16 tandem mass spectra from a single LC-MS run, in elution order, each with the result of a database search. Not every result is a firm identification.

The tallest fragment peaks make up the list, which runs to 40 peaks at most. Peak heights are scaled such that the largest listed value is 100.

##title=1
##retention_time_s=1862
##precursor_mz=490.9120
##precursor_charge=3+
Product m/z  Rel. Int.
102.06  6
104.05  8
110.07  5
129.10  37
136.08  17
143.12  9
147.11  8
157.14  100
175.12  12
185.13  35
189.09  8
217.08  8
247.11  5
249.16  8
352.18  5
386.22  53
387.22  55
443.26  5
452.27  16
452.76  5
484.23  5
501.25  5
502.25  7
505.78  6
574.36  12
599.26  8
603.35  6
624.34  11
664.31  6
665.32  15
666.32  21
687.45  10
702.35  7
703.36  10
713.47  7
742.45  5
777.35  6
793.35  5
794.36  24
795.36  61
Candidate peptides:
#1 EAMEAVIKN[Deamidated]GHDR (weak, 40%)
Matched peaks: 175.12: y1 | 484.23: y4 | 599.26: y5 | 505.78: y9^2+ | 102.06: a1 | 104.05: M immonium | 110.07: H immonium

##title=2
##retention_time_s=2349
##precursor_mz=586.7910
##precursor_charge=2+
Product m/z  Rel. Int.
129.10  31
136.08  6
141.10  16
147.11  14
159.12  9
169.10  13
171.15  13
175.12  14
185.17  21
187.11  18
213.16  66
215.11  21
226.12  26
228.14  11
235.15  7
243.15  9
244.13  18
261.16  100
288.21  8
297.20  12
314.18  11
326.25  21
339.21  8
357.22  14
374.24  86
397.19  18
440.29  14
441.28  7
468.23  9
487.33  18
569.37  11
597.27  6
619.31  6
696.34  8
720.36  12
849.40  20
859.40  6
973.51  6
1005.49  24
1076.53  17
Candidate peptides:
#1 DVVYVEAPSGH (strong, 90%)
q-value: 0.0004
Protein match: Isoleucine--tRNA ligase (ileS, A0ABP2B3B0)
Location: 728-738
Cleavage: one end was not made by the enzyme
Matched peaks: 397.19: y4 | 468.23: y5 | 597.27: y6 | 696.34: y7 | 859.40: y8 | 215.11: b2 | 314.18: b3 | 187.11: a2 | 136.08: Y immonium

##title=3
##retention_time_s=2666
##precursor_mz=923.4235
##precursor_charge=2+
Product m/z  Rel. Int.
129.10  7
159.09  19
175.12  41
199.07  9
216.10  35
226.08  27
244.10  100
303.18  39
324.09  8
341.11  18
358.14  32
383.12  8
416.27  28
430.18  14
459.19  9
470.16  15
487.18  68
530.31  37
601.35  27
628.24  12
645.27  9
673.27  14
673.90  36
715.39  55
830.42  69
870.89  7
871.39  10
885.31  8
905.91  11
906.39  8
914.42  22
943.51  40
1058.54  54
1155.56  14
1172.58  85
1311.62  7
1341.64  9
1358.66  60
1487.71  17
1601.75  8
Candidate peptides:
#1 NENEWNDLDNANLQR selected as M+1 (very strong, 99%)
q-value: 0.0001
Matched peaks: 175.12: y1 | 303.18: y2 | 416.27: y3 | 530.31: y4 | 601.35: y5 | 715.39: y6 | 830.42: y7 | 943.51: y8 | 1058.54: y9 | 1172.58: y10 | 1358.66: y11 | 1487.71: y12 | 1601.75: y13 | 244.10: b2 | 358.14: b3 | 487.18: b4 | 673.27: b5 | 1155.56: y10-17 | 1341.64: y11-17 | 226.08: b2-18 | 341.11: b3-17 | 470.16: b4-17 | 885.31: b7-17 | 216.10: a2 | 459.19: a4 | 645.27: a5 | 914.42: parent-17^2+ | 430.18: internal-NEW | 159.09: W immonium

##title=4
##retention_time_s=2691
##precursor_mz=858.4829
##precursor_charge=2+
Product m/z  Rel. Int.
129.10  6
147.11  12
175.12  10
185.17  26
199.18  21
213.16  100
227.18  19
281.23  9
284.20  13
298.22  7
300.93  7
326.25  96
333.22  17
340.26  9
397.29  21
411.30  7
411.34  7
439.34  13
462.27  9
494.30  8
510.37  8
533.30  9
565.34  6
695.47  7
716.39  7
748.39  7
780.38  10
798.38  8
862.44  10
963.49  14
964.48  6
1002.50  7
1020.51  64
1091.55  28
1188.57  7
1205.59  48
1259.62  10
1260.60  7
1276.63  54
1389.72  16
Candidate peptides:
#1 VLLIANAGTNNTAESVK selected as M+1 (very strong, 99%)
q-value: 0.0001
Protein match: 4-hydroxy-tetrahydrodipicolinate synthase (dapA, A0ABM9V1T7)
Location: 73-89
Matched peaks: 147.11: y1 | 333.22: y3 | 462.27: y4 | 533.30: y5 | 748.39: y7 | 862.44: y8 | 963.49: y9 | 1020.51: y10 | 1091.55: y11 | 1205.59: y12 | 1276.63: y13 | 1389.72: y14 | 213.16: b2 | 326.25: b3 | 439.34: b4 | 510.37: b5 | 129.10: y1-18 | 1002.50: y10-18 | 1188.57: y12-17 | 185.17: a2 | 199.18: internal-LL-28 | 227.18: internal-LL | 298.22: internal-LIA | 340.26: internal-LLI

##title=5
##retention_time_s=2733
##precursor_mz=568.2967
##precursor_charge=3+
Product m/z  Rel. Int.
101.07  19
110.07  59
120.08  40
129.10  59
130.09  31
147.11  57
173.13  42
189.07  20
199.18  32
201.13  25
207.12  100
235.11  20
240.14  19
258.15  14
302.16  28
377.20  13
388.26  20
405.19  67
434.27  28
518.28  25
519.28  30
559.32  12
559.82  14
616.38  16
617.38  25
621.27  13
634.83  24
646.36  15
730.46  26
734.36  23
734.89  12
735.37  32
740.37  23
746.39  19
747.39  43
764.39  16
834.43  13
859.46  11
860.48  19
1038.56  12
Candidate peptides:
#1 SFTVTEN[Deamidated]GKEIFTTK (moderate, 65%)
Matched peaks: 147.11: y1 | 1038.56: y9 | 634.83: y11^2+ | 734.89: y13^2+ | 235.11: b2 | 129.10: y1-18 | 130.09: y1-17 | 207.12: a2 | 120.08: F immonium

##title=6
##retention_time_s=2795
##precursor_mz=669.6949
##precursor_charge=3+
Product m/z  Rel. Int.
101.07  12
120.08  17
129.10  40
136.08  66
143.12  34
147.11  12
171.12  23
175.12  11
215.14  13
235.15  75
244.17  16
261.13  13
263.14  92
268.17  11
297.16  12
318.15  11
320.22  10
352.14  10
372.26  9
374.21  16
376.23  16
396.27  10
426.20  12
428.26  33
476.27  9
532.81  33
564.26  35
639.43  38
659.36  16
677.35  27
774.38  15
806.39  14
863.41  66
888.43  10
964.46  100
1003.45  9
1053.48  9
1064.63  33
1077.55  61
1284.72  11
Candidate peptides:
#1 AVM[Oxidation]GFSIGYPAQEPGIKPK selected as M+1 (strong, 90%)
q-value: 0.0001
Matched peaks: 147.11: y1 | 244.17: y2 | 372.26: y3 | 639.43: y6 | 320.22: y6^2+ | 1064.63: y10 | 532.81: y10^2+ | 1284.72: y12 | 171.12: b2 | 318.15: b3 | 129.10: y1-18 | 376.23: y7-17^2+ | 143.12: a2 | 268.17: internal-PGI | 297.16: internal-PAQ | 352.14: internal-M[Oxidation]GF | 396.27: internal-PGIK | 426.20: internal-PAQE | 101.07: Q immonium | 120.08: F immonium | 136.08: Y immonium

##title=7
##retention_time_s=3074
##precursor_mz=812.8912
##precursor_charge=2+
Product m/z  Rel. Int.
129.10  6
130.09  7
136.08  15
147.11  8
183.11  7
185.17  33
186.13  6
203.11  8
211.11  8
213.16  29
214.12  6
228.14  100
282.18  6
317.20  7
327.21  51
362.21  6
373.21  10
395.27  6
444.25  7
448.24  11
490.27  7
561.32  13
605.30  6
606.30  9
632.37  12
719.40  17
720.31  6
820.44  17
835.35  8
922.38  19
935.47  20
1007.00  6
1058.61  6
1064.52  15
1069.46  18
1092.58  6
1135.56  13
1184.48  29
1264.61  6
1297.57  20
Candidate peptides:
#1 LNVLDFSDDDQNTK selected as M+1 (very strong, 99%)
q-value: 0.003
Protein match: Heat-inducible transcription repressor HrcA (hrcA, A0A9Q3XSW4)
Location: 238-251
Matched peaks: 147.11: y1 | 362.21: y3 | 490.27: y4 | 605.30: y5 | 835.35: y7 | 922.38: y8 | 1069.46: y9 | 1184.48: y10 | 1297.57: y11 | 228.14: b2 | 327.21: b3 | 129.10: y1-18 | 130.09: y1-17 | 211.11: b2-17 | 185.17: internal-VL-28 | 186.13: internal-NV-28 | 213.16: internal-VL | 214.12: internal-NV | 606.30: y5 M+1

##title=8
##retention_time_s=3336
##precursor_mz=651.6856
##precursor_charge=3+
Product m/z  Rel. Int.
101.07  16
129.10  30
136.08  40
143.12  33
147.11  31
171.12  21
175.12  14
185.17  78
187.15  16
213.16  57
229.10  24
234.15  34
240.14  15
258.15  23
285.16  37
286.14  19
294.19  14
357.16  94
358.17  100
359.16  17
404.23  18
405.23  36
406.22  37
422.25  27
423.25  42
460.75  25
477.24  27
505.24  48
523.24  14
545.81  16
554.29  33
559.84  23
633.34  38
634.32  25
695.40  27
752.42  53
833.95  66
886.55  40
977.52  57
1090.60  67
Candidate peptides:
#1 N[Deamidated]GIYNGVDLRPEYLLSK selected as M+1 (moderate, 80%)
Matched peaks: 147.11: y1 | 234.15: y2 | 559.84: y9^2+ | 695.40: y12^2+ | 833.95: y14^2+ | 286.14: b3 | 129.10: y1-18 | 258.15: a3 | 136.08: Y immonium

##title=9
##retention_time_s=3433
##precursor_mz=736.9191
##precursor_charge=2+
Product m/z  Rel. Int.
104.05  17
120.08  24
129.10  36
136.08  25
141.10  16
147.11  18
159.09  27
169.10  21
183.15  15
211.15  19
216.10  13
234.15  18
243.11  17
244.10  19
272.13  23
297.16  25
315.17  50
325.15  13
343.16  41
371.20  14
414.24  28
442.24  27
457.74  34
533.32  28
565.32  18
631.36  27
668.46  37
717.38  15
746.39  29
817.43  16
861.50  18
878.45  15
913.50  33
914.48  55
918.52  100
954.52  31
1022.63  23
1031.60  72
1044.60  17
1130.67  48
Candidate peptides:
#1 AN[Deamidated]GVVIGGASIWLSK (very strong, 98%)
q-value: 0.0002
Matched peaks: 147.11: y1 | 234.15: y2 | 533.32: y4 | 861.50: y8 | 918.52: y9 | 1031.60: y10 | 1130.67: y11 | 244.10: b3 | 343.16: b4 | 442.24: b5 | 129.10: y1-18 | 325.15: b4-18 | 216.10: a3 | 315.17: a4 | 414.24: a5 | 272.13: internal-N[Deamidated]GV | 371.20: internal-N[Deamidated]GVV | 159.09: W immonium

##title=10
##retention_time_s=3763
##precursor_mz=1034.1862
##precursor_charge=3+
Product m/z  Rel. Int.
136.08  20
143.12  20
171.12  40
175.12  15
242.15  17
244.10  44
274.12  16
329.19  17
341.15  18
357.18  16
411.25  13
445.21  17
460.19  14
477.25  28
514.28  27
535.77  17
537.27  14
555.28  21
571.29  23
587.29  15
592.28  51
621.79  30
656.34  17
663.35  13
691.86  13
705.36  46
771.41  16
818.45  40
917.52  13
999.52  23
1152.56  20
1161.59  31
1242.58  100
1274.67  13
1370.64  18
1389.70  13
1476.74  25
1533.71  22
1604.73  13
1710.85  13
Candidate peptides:
#1 AVAPENTLPAFEAALAYQPDMLEMDVHR selected as M+1 (strong, 90%)
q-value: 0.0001
Matched peaks: 175.12: y1 | 411.25: y3 | 1242.58: y10 | 621.79: y10^2+ | 1370.64: y11 | 1533.71: y12 | 1604.73: y13 | 1152.56: y20^2+ | 171.12: b2 | 242.15: b3 | 143.12: a2 | 329.19: internal-NTL | 341.15: internal-PEN | 445.21: internal-PAFE | 555.28: internal-PENTL | 587.29: internal-PAFEAA | 136.08: Y immonium

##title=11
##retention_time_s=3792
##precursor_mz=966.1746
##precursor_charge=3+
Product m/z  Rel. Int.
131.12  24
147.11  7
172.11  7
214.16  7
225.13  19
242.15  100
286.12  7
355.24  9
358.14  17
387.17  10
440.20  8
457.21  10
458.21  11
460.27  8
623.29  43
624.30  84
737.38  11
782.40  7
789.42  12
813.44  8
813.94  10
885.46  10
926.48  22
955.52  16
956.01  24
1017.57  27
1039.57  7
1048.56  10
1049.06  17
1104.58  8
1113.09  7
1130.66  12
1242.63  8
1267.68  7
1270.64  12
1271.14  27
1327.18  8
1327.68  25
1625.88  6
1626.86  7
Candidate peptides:
#1 LQIGGSDQWGNITSGIDLIHSLEGNAAK selected as M+2 (moderate, 70%)
#2 LQIGGSDQ[Deamidated]WGNITSGIDLIHSLEGNAAK selected as M+1 (very weak, 10%)
#3 LQIGGSDQWGN[Deamidated]ITSGIDLIHSLEGNAAK selected as M+1 (very weak, 10%)
The 1 Da shift has two readings: isotope or deamidation.
Matched peaks, taking the likeliest candidate: 147.11: y1 | 789.42: y8 | 926.48: y9 | 1039.57: y10 | 1267.68: y12 | 1625.88: y16 | 813.44: y16^2+ | 955.52: y19^2+ | 1048.56: y20^2+ | 1270.64: y25^2+ | 1327.18: y26^2+ | 242.15: b2 | 355.24: b3 | 225.13: b2-17 | 214.16: a2 | 813.94: y16^2+ M+1 | 956.01: y19^2+ M+1 | 1049.06: y20^2+ M+1 | 1271.14: y25^2+ M+1 | 1327.68: y26^2+ M+1

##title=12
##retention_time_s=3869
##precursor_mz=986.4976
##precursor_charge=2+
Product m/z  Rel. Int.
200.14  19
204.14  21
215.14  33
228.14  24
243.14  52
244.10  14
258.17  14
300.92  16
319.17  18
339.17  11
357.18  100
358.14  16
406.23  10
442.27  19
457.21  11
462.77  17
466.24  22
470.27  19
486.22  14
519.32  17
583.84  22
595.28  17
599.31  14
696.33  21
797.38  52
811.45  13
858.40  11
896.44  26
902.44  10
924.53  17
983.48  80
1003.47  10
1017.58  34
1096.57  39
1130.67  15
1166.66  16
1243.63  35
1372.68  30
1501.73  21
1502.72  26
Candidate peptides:
#1 LENLEEFLSVTTEFDGK selected as M+1 (very strong, 99%)
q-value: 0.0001
Matched peaks: 204.14: y2 | 319.17: y3 | 466.24: y4 | 595.28: y5 | 696.33: y6 | 797.38: y7 | 896.44: y8 | 983.48: y9 | 1096.57: y10 | 1243.63: y11 | 1372.68: y12 | 1501.73: y13 | 243.14: b2 | 357.18: b3 | 470.27: b4 | 599.31: b5 | 339.17: b3-18 | 858.40: b7-17 | 215.14: a2 | 442.27: a4 | 200.14: internal-NL-28 | 228.14: internal-NL | 244.10: internal-EN

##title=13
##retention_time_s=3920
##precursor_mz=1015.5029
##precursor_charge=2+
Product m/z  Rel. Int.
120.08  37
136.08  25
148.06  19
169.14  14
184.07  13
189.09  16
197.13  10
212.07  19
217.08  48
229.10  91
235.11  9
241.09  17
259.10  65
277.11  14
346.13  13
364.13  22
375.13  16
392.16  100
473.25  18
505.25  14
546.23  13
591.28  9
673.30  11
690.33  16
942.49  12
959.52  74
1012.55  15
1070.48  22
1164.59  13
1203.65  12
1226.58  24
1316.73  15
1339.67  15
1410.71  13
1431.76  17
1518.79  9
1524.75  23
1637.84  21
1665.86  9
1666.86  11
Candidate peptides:
#1 NNYLNALRPFLDSFSEE selected as M+1 (very strong, 99%)
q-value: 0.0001
Matched peaks: 148.06: y1 | 277.11: y2 | 1070.48: y9 | 1226.58: y10 | 1339.67: y11 | 1410.71: y12 | 1524.75: y13 | 1637.84: y14 | 229.10: b2 | 392.16: b3 | 505.25: b4 | 690.33: b6 | 959.52: b8 | 1203.65: b10 | 1316.73: b11 | 1431.76: b12 | 1518.79: b13 | 1665.86: b14 | 259.10: y2-18 | 346.13: y3-18 | 212.07: b2-17 | 375.13: b3-17 | 673.30: b6-17 | 942.49: b8-17 | 189.09: internal-SE-28 | 217.08: internal-SE | 235.11: internal-SF | 473.25: internal-PFLD | 120.08: F immonium | 136.08: Y immonium | 1666.86: b14 M+1

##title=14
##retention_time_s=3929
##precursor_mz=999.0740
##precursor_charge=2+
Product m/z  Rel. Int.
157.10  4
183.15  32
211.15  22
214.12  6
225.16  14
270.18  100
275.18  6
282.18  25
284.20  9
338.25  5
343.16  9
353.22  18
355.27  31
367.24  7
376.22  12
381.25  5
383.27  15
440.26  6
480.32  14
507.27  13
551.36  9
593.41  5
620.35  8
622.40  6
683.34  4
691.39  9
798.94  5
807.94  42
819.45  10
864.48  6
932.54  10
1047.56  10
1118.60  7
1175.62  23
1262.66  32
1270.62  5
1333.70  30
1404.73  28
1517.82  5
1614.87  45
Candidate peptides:
#1 VGLLPIAASGADIQALMTGAK (very strong, 99%)
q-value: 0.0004
Cleavage: one end was not made by the enzyme
Matched peaks: 275.18: y3 | 376.22: y4 | 507.27: y5 | 620.35: y6 | 691.39: y7 | 819.45: y8 | 932.54: y9 | 1047.56: y10 | 1118.60: y11 | 1175.62: y12 | 1262.66: y13 | 1333.70: y14 | 1404.73: y15 | 1517.82: y16 | 1614.87: y17 | 807.94: y17^2+ | 864.48: y18^2+ | 157.10: b2 | 270.18: b3 | 383.27: b4 | 480.32: b5 | 593.41: b6 | 798.94: y17-18^2+ | 355.27: a4 | 183.15: internal-LP-28 | 211.15: internal-LP | 282.18: internal-PIA | 284.20: internal-GLL | 353.22: internal-PIAA | 381.25: internal-GLLP | 440.26: internal-PIAAS

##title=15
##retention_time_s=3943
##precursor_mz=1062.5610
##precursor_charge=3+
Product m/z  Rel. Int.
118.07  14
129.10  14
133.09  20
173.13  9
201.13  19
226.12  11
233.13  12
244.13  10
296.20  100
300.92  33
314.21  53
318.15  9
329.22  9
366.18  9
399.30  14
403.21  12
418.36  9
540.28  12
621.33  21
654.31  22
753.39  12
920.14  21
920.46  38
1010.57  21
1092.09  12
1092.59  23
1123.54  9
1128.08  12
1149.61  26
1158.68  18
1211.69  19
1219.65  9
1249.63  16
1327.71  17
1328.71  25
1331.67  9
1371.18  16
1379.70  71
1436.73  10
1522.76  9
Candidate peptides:
#1 LSILPYGWTFEELLANQNQTLVNHGNGR selected as M+1 (strong, 90%)
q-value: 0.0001
Matched peaks: 403.21: y4 | 540.28: y5 | 654.31: y6 | 753.39: y7 | 1522.76: y14 | 1128.08: y20^2+ | 1249.63: y22^2+ | 1379.70: y24^2+ | 201.13: b2 | 314.21: b3 | 1436.73: b12 | 1371.18: y24-17^2+ | 296.20: b3-18 | 173.13: a2 | 318.15: internal-PYG

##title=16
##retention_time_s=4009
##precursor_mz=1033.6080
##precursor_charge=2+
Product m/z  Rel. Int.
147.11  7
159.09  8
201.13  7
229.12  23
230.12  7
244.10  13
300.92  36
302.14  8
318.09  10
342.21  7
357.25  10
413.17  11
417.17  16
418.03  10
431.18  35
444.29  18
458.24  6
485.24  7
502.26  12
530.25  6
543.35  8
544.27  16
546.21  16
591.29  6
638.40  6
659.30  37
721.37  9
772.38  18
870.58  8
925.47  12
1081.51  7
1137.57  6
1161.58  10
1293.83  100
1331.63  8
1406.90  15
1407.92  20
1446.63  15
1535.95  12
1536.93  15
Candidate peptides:
#1 LDSDVELPLNVTIIVSPLK selected as M+1 (very strong, 99%)
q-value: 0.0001
Protein match: Ribosomal RNA small subunit methyltransferase E (C122C_1222, A0A9Q3SWY0)
Location: 69-87
Matched peaks: 147.11: y1 | 357.25: y3 | 444.29: y4 | 543.35: y5 | 870.58: y8 | 1293.83: y12 | 1406.90: y13 | 1535.95: y14 | 229.12: b2 | 431.18: b4 | 530.25: b5 | 659.30: b6 | 772.38: b7 | 413.17: b4-18 | 201.13: a2 | 502.26: a5 | 302.14: internal-SDV | 318.09: internal-DSD | 342.21: internal-VEL | 417.17: internal-DSDV | 638.40: internal-PLNVTI | 1407.92: y13 M+1

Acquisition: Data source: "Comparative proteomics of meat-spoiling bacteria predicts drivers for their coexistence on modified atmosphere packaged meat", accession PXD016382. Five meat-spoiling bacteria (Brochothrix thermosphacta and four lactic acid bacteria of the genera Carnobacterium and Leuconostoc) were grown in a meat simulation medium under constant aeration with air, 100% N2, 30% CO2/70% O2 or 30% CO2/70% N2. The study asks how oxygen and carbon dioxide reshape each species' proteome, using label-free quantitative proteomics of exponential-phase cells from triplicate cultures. Experimental condition: material: bacterial cells; medium: meat simulation medium; time: exponential growth phase. Cleavage enzyme: trypsin. Which instrument and fragmentation? Q Exactive HF-X and HCD.